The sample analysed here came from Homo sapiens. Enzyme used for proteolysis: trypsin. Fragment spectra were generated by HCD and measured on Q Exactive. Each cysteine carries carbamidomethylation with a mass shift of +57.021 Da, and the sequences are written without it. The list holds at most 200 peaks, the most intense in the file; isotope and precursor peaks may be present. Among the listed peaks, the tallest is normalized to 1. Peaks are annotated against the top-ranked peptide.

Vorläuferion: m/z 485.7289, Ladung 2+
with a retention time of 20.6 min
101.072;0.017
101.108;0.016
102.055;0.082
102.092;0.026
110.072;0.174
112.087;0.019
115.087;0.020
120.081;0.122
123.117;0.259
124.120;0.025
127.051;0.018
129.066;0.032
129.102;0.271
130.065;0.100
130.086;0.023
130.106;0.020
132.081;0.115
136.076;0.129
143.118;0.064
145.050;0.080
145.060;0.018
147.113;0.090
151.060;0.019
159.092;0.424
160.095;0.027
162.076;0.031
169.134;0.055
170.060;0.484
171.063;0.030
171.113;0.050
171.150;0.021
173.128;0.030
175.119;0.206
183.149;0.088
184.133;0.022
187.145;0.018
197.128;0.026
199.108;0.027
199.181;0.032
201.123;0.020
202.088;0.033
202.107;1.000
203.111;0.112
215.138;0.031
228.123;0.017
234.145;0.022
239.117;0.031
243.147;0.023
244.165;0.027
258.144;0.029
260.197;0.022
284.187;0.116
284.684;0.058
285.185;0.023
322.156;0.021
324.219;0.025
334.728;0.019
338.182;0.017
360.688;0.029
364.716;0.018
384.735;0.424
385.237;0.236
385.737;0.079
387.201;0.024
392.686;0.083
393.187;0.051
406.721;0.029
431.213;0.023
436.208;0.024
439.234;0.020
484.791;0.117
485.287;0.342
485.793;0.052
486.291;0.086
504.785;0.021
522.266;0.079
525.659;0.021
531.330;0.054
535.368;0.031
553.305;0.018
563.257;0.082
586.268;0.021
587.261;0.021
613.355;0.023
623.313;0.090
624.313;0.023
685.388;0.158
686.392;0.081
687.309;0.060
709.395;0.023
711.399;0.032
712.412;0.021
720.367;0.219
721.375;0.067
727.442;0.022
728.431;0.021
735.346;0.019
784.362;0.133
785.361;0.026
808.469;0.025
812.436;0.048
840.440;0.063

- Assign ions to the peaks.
  175.12 (y1 +R) | 338.18 (y2 +Y) | 439.23 (y3 +T) | 586.27 (y4 +M[+15.9949]) | 687.31 (y5 +T) | 784.36 (y6 +P) | 392.69 (y6^2+) | 522.27 (y4-64) | 623.31 (y5-64) | 720.37 (y6-64) | 360.69 (y6-64^2+) | 112.09 (R-17 immonium) | 136.08 (Y immonium) | 159.09 (W immonium) | 160.10 (W immonium M+1) | 393.19 (y6^2+ M+1) | 624.31 (y5-64 M+1) | 721.38 (y6-64 M+1) | 785.36 (y6 M+1)

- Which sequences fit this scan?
  1. WPTM[+15.9949]TYR (confidence 0.99)